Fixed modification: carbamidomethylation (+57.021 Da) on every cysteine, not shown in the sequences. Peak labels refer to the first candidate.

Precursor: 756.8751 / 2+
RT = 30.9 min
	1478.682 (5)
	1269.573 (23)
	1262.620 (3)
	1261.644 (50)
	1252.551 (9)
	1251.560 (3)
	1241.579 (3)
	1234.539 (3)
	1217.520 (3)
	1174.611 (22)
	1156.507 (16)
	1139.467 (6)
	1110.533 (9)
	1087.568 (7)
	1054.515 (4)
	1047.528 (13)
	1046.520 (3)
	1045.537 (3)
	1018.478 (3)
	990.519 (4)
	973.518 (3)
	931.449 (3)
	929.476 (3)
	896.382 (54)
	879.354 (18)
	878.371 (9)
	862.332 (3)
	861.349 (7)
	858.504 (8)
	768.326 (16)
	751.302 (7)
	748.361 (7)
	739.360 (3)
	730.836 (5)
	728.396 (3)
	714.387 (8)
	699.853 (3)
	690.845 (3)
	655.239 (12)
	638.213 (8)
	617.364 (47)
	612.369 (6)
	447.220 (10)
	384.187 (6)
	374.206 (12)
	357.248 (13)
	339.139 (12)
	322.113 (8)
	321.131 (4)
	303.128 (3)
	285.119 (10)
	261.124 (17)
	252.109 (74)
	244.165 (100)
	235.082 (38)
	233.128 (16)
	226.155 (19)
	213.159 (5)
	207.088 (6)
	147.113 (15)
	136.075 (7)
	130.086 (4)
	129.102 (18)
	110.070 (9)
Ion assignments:
- 147.113: y1 +K
- 244.165: y2 +P
- 357.248: y3 +L
- 617.364: y5 +PY
- 858.504: y7 +LQ
- 973.518: y8 +D
- 1087.568: y9 +N
- 1174.611: y10 +S
- 1261.644: y11 +S
- 699.853: y12(2+) +H
- 252.109: b2 +NH
- 339.139: b3 +S
- 655.239: b6 +SND
- 768.326: b7 +L
- 896.382: b8 +Q
- 1156.507: b10 +PY
- 1269.573: b11 +L
- 129.102: y1-18
- 130.086: y1-17
- 226.155: y2-18
- 728.396: y6-17
- 690.845: y12-18(2+)
- 235.082: b2-17
- 321.131: b3-18
- 322.113: b3-17
- 638.213: b6-17
- 751.302: b7-17
- 878.371: b8-18
- 879.354: b8-17
- 1139.467: b10-17
- 1251.560: b11-18
- 1252.551: b11-17
- 1241.579: a11
- 748.361: precursor-17(2+)
- 233.128: internal PY-28
- 261.124: internal PY
- 374.206: internal PYL
- 110.070: imm. H
- 136.075: imm. Y
Ranked matches:
* NHSSNDLQPYLPK 0.99
Molecular formula: C66H101N19O22
Calculated monoisotopic mass: 1511.7369 Da
Explained intensity: 84%
Bonds covered: 11 of 12
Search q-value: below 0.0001
Protein match: TATA-binding protein interacting (TIP20) domain-containing protein (SMACR_07972, A0A8S8ZMD9)
Precursor neutral mass: 1511.736 Da
Order not fixed by the main ion series: P9-Y10

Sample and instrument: Sample origin: Sordaria macrospora. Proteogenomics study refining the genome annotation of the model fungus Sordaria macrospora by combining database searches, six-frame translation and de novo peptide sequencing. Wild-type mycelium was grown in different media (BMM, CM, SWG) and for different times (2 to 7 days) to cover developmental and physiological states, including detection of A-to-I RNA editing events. The sample: strain: R19027 (wild type); genotype: wild type; genome: PRJNA391581; material: mycelium; time: 7 days; medium: BMM liquid medium; method: trypsin digestion, pH 8. Digestion: trypsin.